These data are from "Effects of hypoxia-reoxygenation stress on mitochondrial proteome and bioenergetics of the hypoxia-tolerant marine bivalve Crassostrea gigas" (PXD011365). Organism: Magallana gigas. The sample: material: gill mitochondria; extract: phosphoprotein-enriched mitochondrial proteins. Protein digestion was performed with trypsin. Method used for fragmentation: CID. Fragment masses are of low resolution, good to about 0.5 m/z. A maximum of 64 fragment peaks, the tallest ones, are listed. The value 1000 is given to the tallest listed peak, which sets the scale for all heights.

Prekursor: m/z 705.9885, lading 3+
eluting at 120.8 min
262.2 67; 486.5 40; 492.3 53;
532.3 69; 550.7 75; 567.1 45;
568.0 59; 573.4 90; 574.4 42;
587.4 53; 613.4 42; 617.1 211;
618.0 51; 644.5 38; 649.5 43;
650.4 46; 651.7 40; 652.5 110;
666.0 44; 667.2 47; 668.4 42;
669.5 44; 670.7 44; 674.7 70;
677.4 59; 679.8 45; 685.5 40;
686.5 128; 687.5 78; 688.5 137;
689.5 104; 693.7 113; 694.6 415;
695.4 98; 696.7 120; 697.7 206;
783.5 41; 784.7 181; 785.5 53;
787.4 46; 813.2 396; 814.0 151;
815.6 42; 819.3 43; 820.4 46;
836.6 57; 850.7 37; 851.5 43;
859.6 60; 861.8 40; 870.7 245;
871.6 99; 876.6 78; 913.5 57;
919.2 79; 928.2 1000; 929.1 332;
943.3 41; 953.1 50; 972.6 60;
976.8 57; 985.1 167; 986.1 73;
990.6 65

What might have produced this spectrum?
FNDDGYGDVGYNILNFHR 99%

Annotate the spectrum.
262.2 [b2+], 573.4 [y4+], 574.4 [y4+ isotope], 617.1 [y10++], 686.5 [y5+], 784.7 [y13++], 813.2 [y14++], 870.7 [y15++], 913.5 [y7+], 928.2 [y16++], 985.1 [y17++]